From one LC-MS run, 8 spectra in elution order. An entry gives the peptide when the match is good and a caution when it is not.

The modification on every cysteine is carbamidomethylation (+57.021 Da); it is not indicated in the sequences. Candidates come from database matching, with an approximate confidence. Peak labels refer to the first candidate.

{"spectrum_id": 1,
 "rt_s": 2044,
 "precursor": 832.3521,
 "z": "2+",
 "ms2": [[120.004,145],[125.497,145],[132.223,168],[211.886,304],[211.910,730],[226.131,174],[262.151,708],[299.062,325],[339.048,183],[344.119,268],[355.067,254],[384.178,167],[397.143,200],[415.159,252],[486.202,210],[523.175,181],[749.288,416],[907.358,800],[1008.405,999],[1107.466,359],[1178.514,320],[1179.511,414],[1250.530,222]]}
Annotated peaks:
  262.15 y2 +SR
  749.29 y6
  907.36 y8 +GT
  1008.41 y9 +T
  1107.47 y10 +V
  1178.51 y11 +A
  344.12 b3 +N(deam)NN
  415.16 b4 +A
  397.14 b4-18
  1179.51 y11+i
Peptide: N(deam)NNAAAVTGTPCDDSR
Estimated probability: 45%
Not ruled out: NN(deam)NAAAVTGTPCDDSR - 25%; NNN(deam)AAAVTGTPCDDSR - 25%
Too few site-determining ions to place the modification firmly.

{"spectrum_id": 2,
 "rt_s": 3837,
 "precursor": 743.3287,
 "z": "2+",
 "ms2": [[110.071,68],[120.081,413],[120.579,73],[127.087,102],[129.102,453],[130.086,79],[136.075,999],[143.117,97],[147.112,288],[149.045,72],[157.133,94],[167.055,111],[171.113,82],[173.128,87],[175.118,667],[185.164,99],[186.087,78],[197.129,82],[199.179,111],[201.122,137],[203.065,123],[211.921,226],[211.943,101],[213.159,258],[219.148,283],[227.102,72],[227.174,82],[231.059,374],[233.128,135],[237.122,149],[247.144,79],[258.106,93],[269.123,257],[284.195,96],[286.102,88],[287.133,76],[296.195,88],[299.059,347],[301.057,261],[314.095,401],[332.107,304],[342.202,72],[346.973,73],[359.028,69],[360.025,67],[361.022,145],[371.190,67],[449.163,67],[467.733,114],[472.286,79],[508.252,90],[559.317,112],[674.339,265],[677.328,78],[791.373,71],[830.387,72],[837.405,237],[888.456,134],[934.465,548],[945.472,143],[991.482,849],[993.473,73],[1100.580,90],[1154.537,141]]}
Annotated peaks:
  175.12 y1 +R
  472.29 y4 +PSL
  559.32 y5 +S
  674.34 y6 +S(fo)
  837.41 y7 +Y
  934.47 y8 +P
  467.73 y8(2+)
  991.48 y9 +G
  1154.54 y10 +Y
  231.06 b2 +DD
  332.11 b3 +T
  314.10 b3-18
  203.07 a2
  173.13 internal-SL-28
  201.12 internal-SL
  136.08 Imm-Y
Peptide: DDTYGPYS(fo)SPSLR
Estimated probability: 85%
Not ruled out: DDTYGPYSS(fo)PSLR - 5%
Too few site-determining ions to place the modification firmly.
Intensity explained: 46%

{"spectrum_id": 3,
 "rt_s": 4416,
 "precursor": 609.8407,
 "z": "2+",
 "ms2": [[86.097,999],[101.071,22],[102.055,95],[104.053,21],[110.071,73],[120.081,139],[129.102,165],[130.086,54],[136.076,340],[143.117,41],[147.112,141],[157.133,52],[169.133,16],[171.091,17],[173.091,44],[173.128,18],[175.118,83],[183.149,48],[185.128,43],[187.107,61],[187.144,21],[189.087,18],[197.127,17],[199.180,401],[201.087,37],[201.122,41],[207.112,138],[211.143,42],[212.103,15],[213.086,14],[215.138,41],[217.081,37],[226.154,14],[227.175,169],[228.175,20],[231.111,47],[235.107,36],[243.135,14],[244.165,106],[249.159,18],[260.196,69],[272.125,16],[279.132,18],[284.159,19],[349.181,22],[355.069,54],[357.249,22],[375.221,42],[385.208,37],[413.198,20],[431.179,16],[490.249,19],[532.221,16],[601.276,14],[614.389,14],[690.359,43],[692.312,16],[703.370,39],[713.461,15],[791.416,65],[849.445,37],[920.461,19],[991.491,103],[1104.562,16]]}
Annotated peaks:
  147.11 y1 +K
  260.20 y2 +L
  375.22 y3 +D
  490.25 y4 +D
  690.36 y6 +SL
  791.42 y7 +T
  920.46 y8 +E
  991.49 y9 +A
  1104.56 y10 +L
  227.18 b2 +IL
  129.10 y1-18
  130.09 y1-17
  199.18 a2
  157.13 internal-LA-28
  173.09 internal-AE-28
  173.13 internal-SL-28
  185.13 internal-LA
  189.09 internal-TS
  201.09 internal-AE
  201.12 internal-SL
  431.18 internal-SLDD
  86.10 Imm-L/I
  102.06 Imm-E
  228.18 b2+i
Peptide: ILAETSLDDLK via the M+1 peak
Estimated probability: 90%
Not ruled out: none
Intensity explained: 60%

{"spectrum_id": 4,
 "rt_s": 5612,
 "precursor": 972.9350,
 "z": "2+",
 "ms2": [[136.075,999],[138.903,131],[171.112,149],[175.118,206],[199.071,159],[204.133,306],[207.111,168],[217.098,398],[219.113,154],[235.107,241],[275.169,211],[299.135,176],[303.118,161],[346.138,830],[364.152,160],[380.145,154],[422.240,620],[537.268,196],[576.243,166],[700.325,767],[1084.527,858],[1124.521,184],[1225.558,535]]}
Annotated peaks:
  204.13 y2 +GK
  275.17 y3 +A
  422.24 y4 +F
  537.27 y5 +D
  700.33 y6 +Y
  1084.53 y10
  235.11 b2 +FS
  364.15 b3 +E
  217.10 b2-18
  346.14 b3-18
  207.11 a2
  219.11 internal-FA
  299.14 internal-NPS
  380.15 internal-SEY
  136.08 Imm-Y
Peptide: FSEYYGNPSSIYDFAGK
Estimated probability: 99%
Not ruled out: none
Intensity explained: 79%

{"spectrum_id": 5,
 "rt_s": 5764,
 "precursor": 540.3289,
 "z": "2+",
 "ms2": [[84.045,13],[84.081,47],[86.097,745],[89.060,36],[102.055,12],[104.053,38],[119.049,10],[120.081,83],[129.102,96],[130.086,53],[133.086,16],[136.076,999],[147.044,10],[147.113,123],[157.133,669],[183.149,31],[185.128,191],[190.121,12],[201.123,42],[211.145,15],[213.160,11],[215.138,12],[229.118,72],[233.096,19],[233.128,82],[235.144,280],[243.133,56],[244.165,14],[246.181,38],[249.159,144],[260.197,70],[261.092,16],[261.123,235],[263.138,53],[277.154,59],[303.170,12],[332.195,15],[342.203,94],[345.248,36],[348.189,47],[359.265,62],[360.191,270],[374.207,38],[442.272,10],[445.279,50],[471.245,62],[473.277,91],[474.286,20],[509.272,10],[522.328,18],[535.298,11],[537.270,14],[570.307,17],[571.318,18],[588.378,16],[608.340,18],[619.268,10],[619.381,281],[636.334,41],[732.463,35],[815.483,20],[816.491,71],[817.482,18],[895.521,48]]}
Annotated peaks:
  147.11 y1 +K
  260.20 y2 +I
  359.27 y3 +V
  522.33 y4 +Y
  619.38 y5 +P
  732.46 y6 +L
  895.52 y7 +Y
  185.13 b2 +AI
  348.19 b3 +Y
  129.10 y1-18
  130.09 y1-17
  157.13 a2
  183.15 internal-LP-28
  211.15 internal-LP
  213.16 internal-VI
  233.13 internal-PY-28
  235.14 internal-YV-28
  249.16 internal-IY-28
  261.12 internal-PY
  263.14 internal-YV
  277.15 internal-IY
  360.19 internal-PYV
  374.21 internal-YLP
  473.28 internal-LPYV
  537.27 internal-YLPY
  84.08 Imm-K-17
  86.10 Imm-L/I
  136.08 Imm-Y
  474.29 internal-LPYV+i
Peptide: AIYLPYVIK
Estimated probability: 99%
Not ruled out: none
Intensity explained: 82%

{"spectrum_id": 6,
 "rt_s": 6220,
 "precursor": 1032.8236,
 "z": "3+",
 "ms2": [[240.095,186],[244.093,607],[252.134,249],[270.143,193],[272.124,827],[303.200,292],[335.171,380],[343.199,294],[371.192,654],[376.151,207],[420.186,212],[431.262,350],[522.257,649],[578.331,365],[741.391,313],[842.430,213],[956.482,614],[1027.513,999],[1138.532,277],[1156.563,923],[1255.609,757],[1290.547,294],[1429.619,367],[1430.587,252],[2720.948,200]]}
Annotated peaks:
  431.26 y4
  578.33 y5 +F
  741.39 y6 +Y
  842.43 y7 +T
  956.48 y8 +N
  1027.51 y9 +A
  1156.56 y10 +E
  272.12 b3 +VDG
  371.19 b4 +V
  1290.55 b13-17
  343.20 a4
  244.09 internal-NE
  252.13 internal-PAT-18
  270.14 internal-PAT
Peptide: VDGVVANEDGTYSPATTYVEANTYFNGLK via the M+1 peak
Estimated probability: 90%
Not ruled out: none
Intensity explained: 65%

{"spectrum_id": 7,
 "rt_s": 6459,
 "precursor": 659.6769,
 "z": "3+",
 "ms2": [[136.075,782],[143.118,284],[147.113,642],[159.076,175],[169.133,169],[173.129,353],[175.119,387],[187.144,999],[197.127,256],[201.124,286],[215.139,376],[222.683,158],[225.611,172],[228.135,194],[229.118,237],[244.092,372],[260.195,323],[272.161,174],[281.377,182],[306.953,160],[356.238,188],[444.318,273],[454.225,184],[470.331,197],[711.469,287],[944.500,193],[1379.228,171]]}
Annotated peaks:
  147.11 y1 +K
  260.20 y2 +L
  187.14 y3(2+) +L
  444.32 y4 +A
  711.47 y7 +PAV
  356.24 y7(2+)
  215.14 b2 +TI
  272.16 b3 +G
  197.13 b2-18
  244.09 internal-QD
Peptide: TIGIQDCFGESGPAVALLK via the M+1 peak
Estimated probability: 90%
Not ruled out: none
Intensity explained: 48%

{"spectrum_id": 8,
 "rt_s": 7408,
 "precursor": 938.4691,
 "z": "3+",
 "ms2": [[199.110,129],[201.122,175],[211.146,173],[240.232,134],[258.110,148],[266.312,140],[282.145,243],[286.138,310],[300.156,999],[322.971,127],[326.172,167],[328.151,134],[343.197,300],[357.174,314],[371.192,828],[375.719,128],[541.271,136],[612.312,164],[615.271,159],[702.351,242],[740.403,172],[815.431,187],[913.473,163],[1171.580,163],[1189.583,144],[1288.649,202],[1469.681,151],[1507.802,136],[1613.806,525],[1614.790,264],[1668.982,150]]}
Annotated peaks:
  541.27 y4
  612.31 y5 +A
  913.47 y8 +STL
  1189.58 y10 +FE
  1288.65 y11 +V
  702.35 y12(2+) +D
  1613.81 y14 +PL
  1171.58 y20(2+)
  300.16 b3 +AID
  371.19 b4 +A
  282.15 b3-18
  343.20 a4
  199.11 internal-PT
  211.15 internal-PL
  258.11 internal-EQ
  286.14 internal-DAV
  326.17 internal-PLD
  615.27 internal-PTTWE
  1614.79 y14+i
Peptide: AIDAVPTTWENPLDVFESTLAHEQK via the M+2 peak
Estimated probability: 90%
Not ruled out: none
Intensity explained: 74%

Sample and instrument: Fecal proteins reduced (DTT), alkylated (iodoacetamide), SP3 bead clean-up, trypsin digestion, two peptide elution fractions; nanoLC on Acclaim PepMap C18 coupled via TriVersa NanoMate to Q Exactive HF, full MS 350-1550 m/z at 120,000 resolution, label-free. Sample conditions: organism: human gut metagenome; material: feces. Digestion of the proteins employed trypsin. The measurements were made on Q Exactive HF.